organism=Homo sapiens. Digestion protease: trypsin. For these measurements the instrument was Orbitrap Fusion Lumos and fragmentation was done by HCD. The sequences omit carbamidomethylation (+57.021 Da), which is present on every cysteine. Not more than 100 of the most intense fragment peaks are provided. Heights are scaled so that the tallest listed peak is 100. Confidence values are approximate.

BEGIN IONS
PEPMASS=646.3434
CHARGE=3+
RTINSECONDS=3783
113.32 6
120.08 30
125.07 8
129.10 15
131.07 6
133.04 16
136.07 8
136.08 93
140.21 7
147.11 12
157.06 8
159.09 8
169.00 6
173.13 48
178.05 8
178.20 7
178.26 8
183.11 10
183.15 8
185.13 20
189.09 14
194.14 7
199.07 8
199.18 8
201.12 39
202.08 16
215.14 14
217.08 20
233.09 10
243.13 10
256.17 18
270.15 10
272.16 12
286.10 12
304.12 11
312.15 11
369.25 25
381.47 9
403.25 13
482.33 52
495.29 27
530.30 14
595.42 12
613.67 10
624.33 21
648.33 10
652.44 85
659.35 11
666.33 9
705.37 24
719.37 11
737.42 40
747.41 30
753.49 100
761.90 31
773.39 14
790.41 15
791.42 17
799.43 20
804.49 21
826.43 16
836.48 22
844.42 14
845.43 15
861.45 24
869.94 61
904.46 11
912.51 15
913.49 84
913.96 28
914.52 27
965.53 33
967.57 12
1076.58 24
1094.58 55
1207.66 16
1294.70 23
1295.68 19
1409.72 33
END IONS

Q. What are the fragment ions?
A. 185.13 [y1+] | 256.17 [y2+] | 369.25 [y3+] | 482.33 [y4+] | 595.42 [y5+] | 652.44 [y6+] | 753.49 [y7+] | 1076.58 [y9+] | 648.33 [b6+] | 719.37 [b7+] | 790.41 [b8+] | 861.45 [b9+] | 773.39 [b8-NH3+] | 844.42 [b9-NH3+] | 129.10 [a2+] | 272.16 [int GLT] | 133.04 [C(cam) immonium] | 136.08 [Y immonium] | 845.43 [b9-NH3+ 13C]

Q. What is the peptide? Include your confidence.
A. VGLTNYAAAYCTGLLLAR(+10.01)
Confidence: near certain
Competing matches: nothing close